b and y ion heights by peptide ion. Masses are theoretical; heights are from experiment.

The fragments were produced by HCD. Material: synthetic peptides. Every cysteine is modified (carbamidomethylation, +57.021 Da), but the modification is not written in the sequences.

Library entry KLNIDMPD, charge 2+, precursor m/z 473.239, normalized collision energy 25
134.045 = 2 y1+
231.098 = 100 y2+
242.186 = 1 b2+
292.674 = 1 b5++
356.229 = 1 b3+
358.194 = 1 b6++
362.138 = 4 y3+
406.720 = 1 b7++
469.313 = 5 b4+
477.165 = 1 y4+
584.340 = 12 b5+
590.249 = 1 y5+
704.292 = 1 y6+
715.381 = 71 b6+

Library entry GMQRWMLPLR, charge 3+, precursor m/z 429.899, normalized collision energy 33
175.119 = 47 y1+
189.069 = 6 b2+
193.132 = 11 y3++
237.118 = 1 b4++
249.674 = 1 y4++
288.203 = 11 y2+
317.128 = 1 b3+
330.158 = 2 b5++
385.256 = 100 y3+
395.678 = 1 b6++
408.233 = 1 y6++
473.229 = 15 b4+
486.284 = 9 y7++
498.340 = 27 y4+
550.313 = 62 y8++
615.834 = 2 y9++
629.380 = 10 y5+
659.308 = 11 b5+
790.349 = 17 b6+
815.460 = 7 y6+
903.433 = 1 b7+

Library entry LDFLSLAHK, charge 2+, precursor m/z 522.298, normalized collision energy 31
147.113 = 47 y1+
229.118 = 72 b2+
284.172 = 26 y2+
355.209 = 15 y3+
376.187 = 47 b3+
408.242 = 31 y7++
465.756 = 31 y8++
468.293 = 19 y4+
555.325 = 100 y5+
668.409 = 59 y6+
815.477 = 85 y7+
897.483 = 11 b8+
930.504 = 61 y8+

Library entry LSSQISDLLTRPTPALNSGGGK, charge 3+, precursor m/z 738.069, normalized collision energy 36
147.113 = 16 y1+
201.123 = 50 b2+
204.134 = 27 y2+
261.156 = 29 y3+
288.155 = 3 b3+
318.177 = 38 y4+
400.717 = 2 y9++
405.209 = 47 y5+
416.214 = 17 b4+
519.252 = 33 y6+
529.298 = 3 b5+
577.817 = 5 y12++
616.330 = 2 b6+
628.341 = 14 y13++
632.336 = 16 y7+
684.883 = 20 y14++
703.373 = 5 y8+
731.357 = 3 b7+
741.425 = 52 y15++
790.936 = 2 b15++
798.939 = 22 y16++
800.426 = 37 y9+
842.455 = 100 y17++
898.997 = 49 y18++
901.474 = 3 y10+
963.026 = 5 y19++
998.527 = 25 y11+
1006.542 = 10 y20++
1033.547 = 1 b21++
1050.058 = 8 y21++
1154.628 = 5 y12+
1214.674 = 1 b11+
1255.675 = 11 y13+
1368.759 = 8 y14+
1509.827 = 1 b14+
1580.864 = 1 b15+
1596.870 = 4 y16+
1683.902 = 4 y17+
1796.986 = 2 y18+

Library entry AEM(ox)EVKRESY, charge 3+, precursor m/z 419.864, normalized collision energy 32
182.081 = 100 y1+
201.087 = 41 b2+
269.113 = 18 y2+
391.214 = 41 y6++
455.735 = 18 y7++
529.253 = 64 y8++
554.257 = 58 y4+
593.774 = 45 y9++
682.352 = 99 y5+
781.420 = 71 y6+
910.463 = 57 y7+

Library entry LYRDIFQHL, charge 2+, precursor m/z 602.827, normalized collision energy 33
132.102 = 3 y1+
269.161 = 40 y2+
537.280 = 10 b8++
546.285 = 19 y8++
548.283 = 12 b4+
661.367 = 12 b5+
808.435 = 26 b6+
936.494 = 100 b7+

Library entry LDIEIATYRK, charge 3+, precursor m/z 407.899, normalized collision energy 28
147.113 = 18 y1+
229.118 = 77 b2+
284.166 = 7 y4++
303.214 = 6 y2+
319.685 = 9 y5++
376.227 = 23 y6++
440.748 = 38 y7++
466.277 = 16 y3+
471.245 = 19 b4+
497.290 = 47 y8++
554.803 = 99 y9++
567.325 = 58 y4+
638.362 = 100 y5+
751.446 = 70 y6+
880.489 = 52 y7+

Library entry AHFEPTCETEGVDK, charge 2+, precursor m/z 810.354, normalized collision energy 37
147.113 = 9 y1+
209.103 = 100 b2+
262.140 = 12 y2+
356.172 = 38 b3+
418.230 = 12 y4+
485.214 = 8 b4+
547.272 = 6 y5+
648.320 = 10 y6+
777.362 = 5 y7+
1073.436 = 4 b9+
1135.494 = 20 y10+
1411.605 = 4 y12+

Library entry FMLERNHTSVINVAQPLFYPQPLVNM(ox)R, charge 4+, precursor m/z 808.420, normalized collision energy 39
175.119 = 12 y1+
268.136 = 1 y4++
279.116 = 6 b2+
373.205 = 8 y6++
392.200 = 1 b3+
436.197 = 6 y3+
464.727 = 4 b7++
481.578 = 2 b12+++
485.761 = 3 y8++
515.250 = 7 b8++
535.266 = 7 y4+
558.766 = 29 b9++
567.292 = 2 y9++
608.301 = 33 b10++
648.350 = 4 y5+
664.843 = 30 b11++
677.344 = 3 b5+
721.864 = 100 b12++
745.403 = 43 y6+
754.389 = 1 b19+++
771.398 = 41 b13++
791.387 = 5 b6+
806.917 = 21 b14++
870.946 = 14 b15++
873.461 = 4 y7+
919.473 = 2 b16++
928.446 = 8 b7+
970.509 = 20 b25+++
970.514 = 20 y8+
1029.493 = 3 b8+
1116.526 = 2 b9+
1133.577 = 4 y9+
1215.594 = 5 b10+
1280.646 = 2 y10+
1328.678 = 6 b11+
1442.721 = 4 b12+
1541.789 = 2 b13+
1612.826 = 3 b14+
1740.885 = 4 b15+

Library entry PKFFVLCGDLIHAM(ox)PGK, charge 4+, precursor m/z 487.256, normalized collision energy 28
147.113 = 7 y1+
204.134 = 3 y2+
226.155 = 7 b2+
301.187 = 33 y3+
310.184 = 3 b5++
328.663 = 8 y6++
352.183 = 1 y10+++
366.726 = 1 b6++
373.223 = 4 b3+
385.205 = 5 y7++
405.527 = 17 y11+++
441.747 = 6 y8++
443.221 = 10 y12+++
448.222 = 6 y4+
499.260 = 8 y9++
500.267 = 1 b13+++
519.260 = 16 y5+
520.292 = 9 b4+
527.771 = 56 y10++
532.765 = 3 b9++
549.279 = 1 b14+++
607.786 = 100 y11++
616.988 = 2 y16+++
619.360 = 24 b5+
656.318 = 34 y6+
664.328 = 25 y12++
713.863 = 2 y13++
732.444 = 8 b6+
769.403 = 10 y7+
823.415 = 1 b14++
882.487 = 4 y8+
892.475 = 1 b7+
997.514 = 2 y9+
1054.535 = 5 y10+
1064.523 = 1 b9+

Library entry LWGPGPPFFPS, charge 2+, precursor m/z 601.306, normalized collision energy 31
203.103 = 100 y2+
300.171 = 3 b2+
350.171 = 8 y3+
608.319 = 2 b6+
691.345 = 3 y6+
845.419 = 2 y8+
852.440 = 12 b8+
902.441 = 3 y9+
999.509 = 17 b9+